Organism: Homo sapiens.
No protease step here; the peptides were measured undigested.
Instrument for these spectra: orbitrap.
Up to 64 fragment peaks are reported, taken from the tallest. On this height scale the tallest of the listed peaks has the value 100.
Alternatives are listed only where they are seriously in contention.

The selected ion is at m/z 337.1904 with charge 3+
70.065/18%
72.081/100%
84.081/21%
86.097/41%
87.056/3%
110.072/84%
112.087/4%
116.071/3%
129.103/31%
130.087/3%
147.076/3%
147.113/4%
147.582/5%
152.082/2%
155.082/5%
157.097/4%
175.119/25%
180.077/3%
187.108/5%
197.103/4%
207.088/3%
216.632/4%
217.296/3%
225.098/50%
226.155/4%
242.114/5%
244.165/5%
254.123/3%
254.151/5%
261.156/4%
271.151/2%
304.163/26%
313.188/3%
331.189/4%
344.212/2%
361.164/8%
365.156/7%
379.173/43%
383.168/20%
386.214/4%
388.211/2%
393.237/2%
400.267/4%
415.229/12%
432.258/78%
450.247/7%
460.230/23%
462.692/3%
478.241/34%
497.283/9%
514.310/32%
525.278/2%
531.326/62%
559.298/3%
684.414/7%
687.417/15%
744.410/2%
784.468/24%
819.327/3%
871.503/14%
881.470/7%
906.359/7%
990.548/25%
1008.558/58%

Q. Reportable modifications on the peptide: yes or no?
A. No, none to report.

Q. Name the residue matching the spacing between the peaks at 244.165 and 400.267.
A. The observed gap, 156.102, agrees with the residue mass of arginine (R), 156.101.

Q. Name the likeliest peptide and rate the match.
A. HSTGINRPK - high

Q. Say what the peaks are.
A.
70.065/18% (imm P)
72.081/100% (unknown)
84.081/21% (imm K-NH3)
86.097/41% (imm L/I)
87.056/3% (imm N)
110.072/84% (imm H)
112.087/4% (imm R-NH3)
116.071/3% (unknown)
129.103/31% (y1-H2O+)
130.087/3% (y1-NH3+)
147.076/3% (unknown)
147.113/4% (y1+)
147.582/5% (unknown)
152.082/2% (unknown)
155.082/5% (unknown)
157.097/4% (unknown)
175.119/25% (unknown)
180.077/3% (unknown)
187.108/5% (unknown)
197.103/4% (a2+)
207.088/3% (b2-H2O+)
216.632/4% (unknown)
217.296/3% (unknown)
225.098/50% (b2+)
226.155/4% (y2-H2O+)
242.114/5% (unknown)
244.165/5% (y2+)
254.123/3% (unknown)
254.151/5% (unknown)
261.156/4% (unknown)
271.151/2% (unknown)
304.163/26% (unknown)
313.188/3% (unknown)
331.189/4% (precursor-H2O+++)
344.212/2% (unknown)
361.164/8% (unknown)
365.156/7% (b4-H2O+)
379.173/43% (unknown)
383.168/20% (b4+)
386.214/4% (unknown)
388.211/2% (unknown)
393.237/2% (y7++)
400.267/4% (y3+)
415.229/12% (unknown)
432.258/78% (unknown)
450.247/7% (unknown)
460.230/23% (unknown)
462.692/3% (unknown)
478.241/34% (b5-H2O+)
497.283/9% (y4-NH3+)
514.310/32% (y4+)
525.278/2% (unknown)
531.326/62% (unknown)
559.298/3% (unknown)
684.414/7% (y6+)
687.417/15% (unknown)
744.410/2% (unknown)
784.468/24% (unknown)
819.327/3% (unknown)
871.503/14% (unknown)
881.470/7% (unknown)
906.359/7% (unknown)
990.548/25% (unknown)
1008.558/58% (unknown)
Apparently also in the isolation window: HSPGVVKER, charge 3, m/z 336.86; its peaks: y1+ at 175.119; y2+ at 304.163; b4+ at 379.173; y3+ at 432.258; y4+ at 531.326; y6+ at 687.417; y7+ at 784.468; y8+ at 871.503